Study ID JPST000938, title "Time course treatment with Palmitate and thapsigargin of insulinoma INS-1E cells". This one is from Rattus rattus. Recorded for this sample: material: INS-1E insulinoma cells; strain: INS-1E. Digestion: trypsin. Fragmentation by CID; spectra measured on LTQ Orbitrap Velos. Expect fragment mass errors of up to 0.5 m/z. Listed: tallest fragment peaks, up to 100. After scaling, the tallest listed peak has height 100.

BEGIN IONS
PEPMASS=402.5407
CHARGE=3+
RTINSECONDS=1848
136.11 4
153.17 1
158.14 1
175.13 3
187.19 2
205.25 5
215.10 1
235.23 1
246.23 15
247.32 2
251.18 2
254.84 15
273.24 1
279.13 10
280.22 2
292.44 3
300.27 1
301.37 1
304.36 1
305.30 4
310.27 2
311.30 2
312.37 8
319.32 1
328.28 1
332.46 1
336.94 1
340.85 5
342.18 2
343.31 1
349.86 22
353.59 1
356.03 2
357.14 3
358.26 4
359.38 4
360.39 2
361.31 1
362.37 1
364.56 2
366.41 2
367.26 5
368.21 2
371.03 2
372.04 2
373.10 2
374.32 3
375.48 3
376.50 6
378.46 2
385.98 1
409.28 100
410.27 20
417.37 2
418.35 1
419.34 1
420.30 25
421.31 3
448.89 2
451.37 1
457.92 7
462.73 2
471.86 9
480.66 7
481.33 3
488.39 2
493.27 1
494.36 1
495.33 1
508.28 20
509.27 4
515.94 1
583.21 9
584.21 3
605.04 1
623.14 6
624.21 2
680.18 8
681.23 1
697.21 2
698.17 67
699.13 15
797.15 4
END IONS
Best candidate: [iTRAQ8plex]-DYDVYAR 99%
Precursor mass error: -2.3 ppm
Share of listed intensity explained: 68%
Bond coverage: 6 of 6
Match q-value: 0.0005
Order not shown by the fragments: none
Marked peaks: 136.11 [imm Y], 175.13 [y1], 246.23 [y2], 254.84 [y4²⁺], 312.37 [y5²⁺], 349.86 [b3²⁺], 409.28 [y3], 410.27 [y3+i], 420.30 [b1], 421.31 [b1+i], 471.86 [b5-H2O²⁺], 508.28 [y4], 509.27 [y4+i], 583.21 [b2], 584.21 [b2+i], 698.17 [b3], 699.13 [b3+i]